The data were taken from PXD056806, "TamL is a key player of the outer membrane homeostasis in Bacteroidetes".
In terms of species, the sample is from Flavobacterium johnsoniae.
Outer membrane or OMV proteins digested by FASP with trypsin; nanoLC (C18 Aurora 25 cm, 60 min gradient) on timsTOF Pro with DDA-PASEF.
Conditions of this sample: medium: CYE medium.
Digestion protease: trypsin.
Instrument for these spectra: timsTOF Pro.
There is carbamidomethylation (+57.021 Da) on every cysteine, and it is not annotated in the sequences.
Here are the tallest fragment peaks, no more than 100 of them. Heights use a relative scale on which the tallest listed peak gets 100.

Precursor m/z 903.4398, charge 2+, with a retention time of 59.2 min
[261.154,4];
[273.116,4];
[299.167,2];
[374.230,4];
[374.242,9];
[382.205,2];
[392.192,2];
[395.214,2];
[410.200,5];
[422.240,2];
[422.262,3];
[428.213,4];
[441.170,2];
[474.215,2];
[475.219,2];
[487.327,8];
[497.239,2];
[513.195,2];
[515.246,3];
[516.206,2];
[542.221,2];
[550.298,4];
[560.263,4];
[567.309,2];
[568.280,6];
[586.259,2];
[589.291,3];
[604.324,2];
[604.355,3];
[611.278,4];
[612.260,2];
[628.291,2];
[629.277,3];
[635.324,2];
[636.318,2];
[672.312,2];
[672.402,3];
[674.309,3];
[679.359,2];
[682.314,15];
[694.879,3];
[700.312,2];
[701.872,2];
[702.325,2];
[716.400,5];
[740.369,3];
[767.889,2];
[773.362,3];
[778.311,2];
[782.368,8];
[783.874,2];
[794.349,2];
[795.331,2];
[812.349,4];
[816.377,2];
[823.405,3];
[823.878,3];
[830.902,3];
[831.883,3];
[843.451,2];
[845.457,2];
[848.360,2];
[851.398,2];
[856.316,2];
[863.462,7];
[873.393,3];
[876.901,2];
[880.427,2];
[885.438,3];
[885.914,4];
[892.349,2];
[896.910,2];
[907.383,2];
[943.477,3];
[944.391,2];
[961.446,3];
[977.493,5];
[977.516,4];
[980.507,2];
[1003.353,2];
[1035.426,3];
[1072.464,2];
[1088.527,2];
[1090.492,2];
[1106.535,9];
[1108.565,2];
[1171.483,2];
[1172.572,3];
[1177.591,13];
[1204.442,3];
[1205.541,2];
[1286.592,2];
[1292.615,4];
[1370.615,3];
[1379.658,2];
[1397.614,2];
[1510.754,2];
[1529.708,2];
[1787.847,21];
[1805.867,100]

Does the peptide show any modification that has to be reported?
Modifications to report: none.

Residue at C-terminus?
Residue: lysine (K).

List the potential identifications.
1. EIGQSNAENFNDILNK [almost certain]

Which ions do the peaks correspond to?
parent 1805.867, b7-18 682.314, y10 1177.591, y9 1106.535, y3 374.242, y14^2+ 782.368, y4 487.327, y7 863.462, y6 716.400, b4-18 410.200, b8-17 812.349, y8 977.516, b4 428.213, y2 261.154, b6-18 611.278, y14-18^2+ 773.362, y10^2+ 589.291, b6 629.277, b5 515.246, b5-18 497.239, y7-18 845.457, b6-17 612.260, b7 700.312, y9-18 1088.527, b10 1090.492, b10-18 1072.464

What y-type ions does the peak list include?
y2, y3, y4, y6, y7, y8, y9, y10 and y14.

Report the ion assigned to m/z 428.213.
The signal at m/z 428.213 is annotated b4: the first 4 residues (EIGQ), charge 1+.